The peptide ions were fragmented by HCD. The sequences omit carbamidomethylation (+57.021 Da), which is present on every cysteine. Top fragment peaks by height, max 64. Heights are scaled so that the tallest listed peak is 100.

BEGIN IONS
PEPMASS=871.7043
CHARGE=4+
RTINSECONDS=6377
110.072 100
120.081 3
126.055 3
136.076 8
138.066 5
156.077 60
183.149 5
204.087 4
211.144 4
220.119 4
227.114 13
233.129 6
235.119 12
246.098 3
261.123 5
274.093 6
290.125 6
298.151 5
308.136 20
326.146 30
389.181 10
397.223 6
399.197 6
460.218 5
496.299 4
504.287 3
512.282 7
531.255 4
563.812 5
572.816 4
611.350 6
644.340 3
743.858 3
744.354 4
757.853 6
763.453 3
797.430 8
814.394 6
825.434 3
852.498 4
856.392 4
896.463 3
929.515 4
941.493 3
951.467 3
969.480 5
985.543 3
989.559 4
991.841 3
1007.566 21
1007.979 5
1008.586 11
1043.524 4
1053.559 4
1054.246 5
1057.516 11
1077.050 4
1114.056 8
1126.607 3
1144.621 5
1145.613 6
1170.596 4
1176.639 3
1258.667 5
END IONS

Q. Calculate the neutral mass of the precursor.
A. 3482.788 Da, i.e. (m/z − 1.00728) × 4.

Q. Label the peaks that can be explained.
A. 156.077 -> y1 +H; 227.114 -> y2 +A; 298.151 -> y3 +A; 399.197 -> y4 +T; 512.282 -> y5 +L; 611.350 -> y6 +V; 797.430 -> y7 +W; 1007.566 -> y9 +PL; 504.287 -> y9++; 1144.621 -> y10 +H; 572.816 -> y10++; 1176.639 -> y22++; 1053.559 -> y29+++; 326.146 -> b3 +TSH; 856.392 -> b8; 969.480 -> b9 +L; 757.853 -> b14++; 814.394 -> b15++ +L; 1007.979 -> b19++; 1057.516 -> b20++ +V; 1114.056 -> b21++ +L; 1170.596 -> b22++ +I; 896.463 -> b25+++ +HPL; 138.066 -> y1-H2O; 989.559 -> y9-H2O; 1126.607 -> y10-H2O; 563.812 -> y10-H2O++; 308.136 -> b3-H2O; 951.467 -> b9-H2O; 183.149 -> int PL-CO; 211.144 -> int PL; 233.129 -> int PY-CO; 235.119 -> int HP; 261.123 -> int PY; 389.181 -> int PYQ; 397.223 -> int PLW; 460.218 -> int PYQA; 531.255 -> int PYQAA; 644.340 -> int PYQAAL; 110.072 -> imm. H; 136.076 -> imm. Y

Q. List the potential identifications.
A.
- TSHPYQAALYTSGHLLCGGVLIHPLWVLTAAH - 0.99

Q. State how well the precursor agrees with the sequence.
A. Referenced to the computed m/z of 871.7053, the error is -1.2 ppm.